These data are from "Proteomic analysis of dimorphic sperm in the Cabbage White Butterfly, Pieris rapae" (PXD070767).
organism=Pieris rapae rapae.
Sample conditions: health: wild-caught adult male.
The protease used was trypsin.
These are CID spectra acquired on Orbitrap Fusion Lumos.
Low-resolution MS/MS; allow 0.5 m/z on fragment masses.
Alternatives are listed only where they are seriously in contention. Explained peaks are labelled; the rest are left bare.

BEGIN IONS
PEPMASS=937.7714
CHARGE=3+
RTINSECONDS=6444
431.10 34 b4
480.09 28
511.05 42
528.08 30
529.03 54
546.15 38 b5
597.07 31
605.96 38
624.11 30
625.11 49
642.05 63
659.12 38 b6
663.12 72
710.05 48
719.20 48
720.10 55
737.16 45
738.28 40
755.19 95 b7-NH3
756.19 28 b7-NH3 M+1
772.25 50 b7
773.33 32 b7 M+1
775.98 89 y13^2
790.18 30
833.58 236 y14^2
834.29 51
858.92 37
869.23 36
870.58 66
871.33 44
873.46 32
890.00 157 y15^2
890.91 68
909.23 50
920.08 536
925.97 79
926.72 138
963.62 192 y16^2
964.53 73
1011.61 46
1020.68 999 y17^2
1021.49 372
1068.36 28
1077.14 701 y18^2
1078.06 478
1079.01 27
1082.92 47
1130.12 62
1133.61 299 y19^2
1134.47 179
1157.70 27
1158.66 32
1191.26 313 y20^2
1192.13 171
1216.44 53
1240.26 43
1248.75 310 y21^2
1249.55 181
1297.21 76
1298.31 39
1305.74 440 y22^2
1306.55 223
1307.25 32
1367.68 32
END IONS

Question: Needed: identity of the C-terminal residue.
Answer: Lysine, symbol K.

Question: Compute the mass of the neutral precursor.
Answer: Take the m/z, subtract 1.00728, multiply what remains by 3, and you get 2810.292 Da.

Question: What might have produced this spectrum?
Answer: SNNDDLINFIDLLNNRDDDDYIGK
P(correct): 0.99
Not ruled out: n/a

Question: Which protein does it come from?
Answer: Uncharacterized protein (PIBRA_LOCUS9370, A0A9P0XEA0, Pieris brassicae), residues 23 to 46 (shared; other genes: 1).

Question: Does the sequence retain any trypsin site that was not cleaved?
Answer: Missed cleavages: 1; C-terminal to R16.